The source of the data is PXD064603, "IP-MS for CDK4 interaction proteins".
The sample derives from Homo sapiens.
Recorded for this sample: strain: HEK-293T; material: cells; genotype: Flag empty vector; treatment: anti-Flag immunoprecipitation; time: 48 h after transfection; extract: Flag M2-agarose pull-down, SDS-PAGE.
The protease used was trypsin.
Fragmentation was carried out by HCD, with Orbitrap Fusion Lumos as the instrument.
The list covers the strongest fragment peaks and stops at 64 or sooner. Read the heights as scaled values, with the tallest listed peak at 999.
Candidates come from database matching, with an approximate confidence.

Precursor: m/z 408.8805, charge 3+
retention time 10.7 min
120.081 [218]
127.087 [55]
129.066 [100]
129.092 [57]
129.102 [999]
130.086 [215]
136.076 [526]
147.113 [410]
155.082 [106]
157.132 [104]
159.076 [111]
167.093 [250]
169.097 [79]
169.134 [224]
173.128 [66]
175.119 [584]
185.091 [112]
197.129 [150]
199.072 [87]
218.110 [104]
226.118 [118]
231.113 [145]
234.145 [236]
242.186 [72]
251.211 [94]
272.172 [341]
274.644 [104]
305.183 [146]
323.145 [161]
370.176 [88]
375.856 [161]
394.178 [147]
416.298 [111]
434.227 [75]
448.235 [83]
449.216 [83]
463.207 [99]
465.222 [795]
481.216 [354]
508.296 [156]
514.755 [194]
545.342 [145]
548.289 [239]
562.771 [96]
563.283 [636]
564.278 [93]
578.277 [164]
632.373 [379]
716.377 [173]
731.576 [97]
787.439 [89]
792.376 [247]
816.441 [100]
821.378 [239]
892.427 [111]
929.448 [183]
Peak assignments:
- 147.113: y1 +K
- 234.145: y2 +S
- 305.183: y3 +A
- 578.277: y5 +TD[+57.0215]
- 792.376: y7 +DV
- 929.448: y8 +H
- 465.222: y8++
- 514.755: y9++ +V
- 563.283: y10++ +P
- 375.856: y10+++
- 197.129: b2 +VP
- 548.289: b5 +VHD
- 274.644: b5++
- 129.102: y1-H2O
- 130.086: y1-NH3
- 169.134: a2
- 449.216: PVHD internal
Peptide: VPVHDVTD[+57.0215]ASK, favoured